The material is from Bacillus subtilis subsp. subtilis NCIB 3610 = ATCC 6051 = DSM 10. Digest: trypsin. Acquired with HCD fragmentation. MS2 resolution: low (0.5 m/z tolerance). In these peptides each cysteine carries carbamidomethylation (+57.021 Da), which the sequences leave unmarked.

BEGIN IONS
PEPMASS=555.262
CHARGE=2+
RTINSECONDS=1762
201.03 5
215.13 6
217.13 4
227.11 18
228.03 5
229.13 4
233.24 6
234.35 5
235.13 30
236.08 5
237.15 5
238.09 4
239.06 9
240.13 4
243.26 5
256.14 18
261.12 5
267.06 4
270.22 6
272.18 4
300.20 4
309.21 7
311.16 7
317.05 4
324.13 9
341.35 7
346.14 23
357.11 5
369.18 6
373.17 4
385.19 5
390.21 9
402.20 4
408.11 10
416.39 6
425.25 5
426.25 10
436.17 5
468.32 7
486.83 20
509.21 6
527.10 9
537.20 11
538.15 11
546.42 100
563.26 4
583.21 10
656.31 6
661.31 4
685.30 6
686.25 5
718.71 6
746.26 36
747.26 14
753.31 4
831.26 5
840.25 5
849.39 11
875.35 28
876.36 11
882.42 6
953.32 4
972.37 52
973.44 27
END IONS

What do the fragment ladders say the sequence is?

Since the precursor at m/z 555.262 has charge 2+, its neutral mass is 1108.509 Da.

y series from the C-terminal end, starting value H2O + H+ (19.018):
y 436.17: +417.15 = a gap that this step does not resolve
y 583.21: +147.04 = F
y 746.26: +163.05 = Y
y 875.35: +129.09 = E
y 972.37: +97.02 = P
MH+ minus the last y ion: 137.15 = H

Take a proton (1.007) as the start and read the b series from the N-terminus:
b2 235.13: +234.12 = a gap, perhaps A + Y, or F + S, or H + P, or M(+15.99) + S
b4 527.10: +291.97 = a gap, perhaps E + Y

Combined: HPEYF<gap 417.15>. These steps give only the mass of each gap.

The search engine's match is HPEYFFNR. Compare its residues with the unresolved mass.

417.15 Da is FNR, whose residues add up to 417.212.
Total: 1108.509 Da calculated, 1108.509 Da from the precursor.

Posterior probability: 99%
Annotated peaks: 546.42 = parent-H2O++; 972.37 = y7; 746.26 = y5; 235.13 = b2; 875.35 = y6; 973.44 = y7 13C; 346.14 = b3-H2O; 486.83 = y7++; 747.26 = y5 13C; 876.36 = y6 13C; 583.21 = y4; 527.10 = b4; 509.21 = b4-H2O; 436.17 = y3; 217.13 = b2-H2O